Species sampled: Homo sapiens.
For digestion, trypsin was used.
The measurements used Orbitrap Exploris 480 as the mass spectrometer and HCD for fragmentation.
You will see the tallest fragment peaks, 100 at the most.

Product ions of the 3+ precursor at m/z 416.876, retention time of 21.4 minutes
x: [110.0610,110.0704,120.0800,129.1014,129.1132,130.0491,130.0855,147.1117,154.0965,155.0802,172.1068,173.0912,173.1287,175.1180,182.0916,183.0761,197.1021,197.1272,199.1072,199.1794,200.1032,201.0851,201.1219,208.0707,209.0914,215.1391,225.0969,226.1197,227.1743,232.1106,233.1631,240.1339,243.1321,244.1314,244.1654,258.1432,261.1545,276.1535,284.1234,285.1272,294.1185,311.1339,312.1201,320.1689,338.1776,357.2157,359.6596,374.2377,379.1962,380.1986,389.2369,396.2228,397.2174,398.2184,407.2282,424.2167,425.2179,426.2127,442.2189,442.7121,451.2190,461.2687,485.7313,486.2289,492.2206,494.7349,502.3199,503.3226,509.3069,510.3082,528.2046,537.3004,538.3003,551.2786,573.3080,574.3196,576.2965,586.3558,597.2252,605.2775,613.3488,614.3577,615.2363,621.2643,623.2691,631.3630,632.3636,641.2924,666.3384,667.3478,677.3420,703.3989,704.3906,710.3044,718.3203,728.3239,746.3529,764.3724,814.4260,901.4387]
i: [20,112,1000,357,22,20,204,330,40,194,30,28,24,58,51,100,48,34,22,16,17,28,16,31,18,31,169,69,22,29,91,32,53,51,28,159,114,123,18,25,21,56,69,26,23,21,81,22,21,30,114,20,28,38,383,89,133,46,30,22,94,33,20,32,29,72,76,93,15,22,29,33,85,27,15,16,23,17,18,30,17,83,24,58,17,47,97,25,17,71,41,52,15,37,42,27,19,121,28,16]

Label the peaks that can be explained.
147.11	y1 +K
261.15	y2 +N
374.24	y3 +L
461.27	y4 +S
576.30	y5 +D
677.34	y6 +T
764.37	y7 +S
901.44	y8 +H
451.22	y8++
551.28	y10++ +LS
494.73	b9++
129.10	y1-H2O
130.09	y1-NH3
244.13	y2-NH3
357.22	y3-NH3
442.22	y8-H2O++
442.71	y8-NH3++
485.73	b9-H2O++
233.16	a2
320.17	internal LSH-H2O
338.18	internal LSH
110.07	immonium H
120.08	immonium F

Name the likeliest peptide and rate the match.
FLSHSTDSLNK (confident, 99%)